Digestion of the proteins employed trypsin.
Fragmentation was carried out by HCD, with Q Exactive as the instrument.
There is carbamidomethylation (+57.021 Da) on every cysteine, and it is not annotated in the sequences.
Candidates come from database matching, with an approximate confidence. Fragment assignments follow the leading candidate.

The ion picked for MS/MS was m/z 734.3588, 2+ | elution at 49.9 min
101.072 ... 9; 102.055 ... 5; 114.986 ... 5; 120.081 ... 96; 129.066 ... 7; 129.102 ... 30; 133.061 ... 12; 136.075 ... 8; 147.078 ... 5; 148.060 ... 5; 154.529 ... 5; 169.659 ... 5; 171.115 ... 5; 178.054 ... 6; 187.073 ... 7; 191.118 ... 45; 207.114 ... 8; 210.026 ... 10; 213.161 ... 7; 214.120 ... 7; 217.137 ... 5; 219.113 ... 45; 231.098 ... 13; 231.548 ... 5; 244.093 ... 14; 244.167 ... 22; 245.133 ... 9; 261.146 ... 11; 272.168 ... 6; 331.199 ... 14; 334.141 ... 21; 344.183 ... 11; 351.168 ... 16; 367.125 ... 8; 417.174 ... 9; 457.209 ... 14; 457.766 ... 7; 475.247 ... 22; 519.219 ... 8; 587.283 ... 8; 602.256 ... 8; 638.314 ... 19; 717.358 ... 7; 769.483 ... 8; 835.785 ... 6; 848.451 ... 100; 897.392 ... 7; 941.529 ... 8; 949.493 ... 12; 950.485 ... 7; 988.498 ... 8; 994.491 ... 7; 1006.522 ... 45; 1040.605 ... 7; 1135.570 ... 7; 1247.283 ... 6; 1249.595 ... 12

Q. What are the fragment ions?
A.
m/z 244.167: y2 +PK
m/z 331.199: y3 +S
m/z 475.247: y5 +GS
m/z 638.314: y6 +Y
m/z 848.451: y8 +PL
m/z 949.493: y9 +T
m/z 1006.522: y10 +G
m/z 1249.595: y12 +DQ
m/z 219.113: b2 +FA
m/z 334.141: b3 +D
m/z 519.219: b5 +QG
m/z 129.102: y1-18
m/z 988.498: y10-18
m/z 602.256: b6-18
m/z 191.118: a2
m/z 187.073: int. AD
m/z 244.093: int. DQ
m/z 101.072: immonium Q
m/z 120.081: immonium F
m/z 136.075: immonium Y

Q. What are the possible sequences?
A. FADQGTPLYGSSPK (almost certain)

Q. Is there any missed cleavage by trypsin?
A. Count: 0.

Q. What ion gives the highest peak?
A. The peak at m/z 848.451 belongs to y8, i.e. the last 8 residues (PLYGSSPK), charge 1+.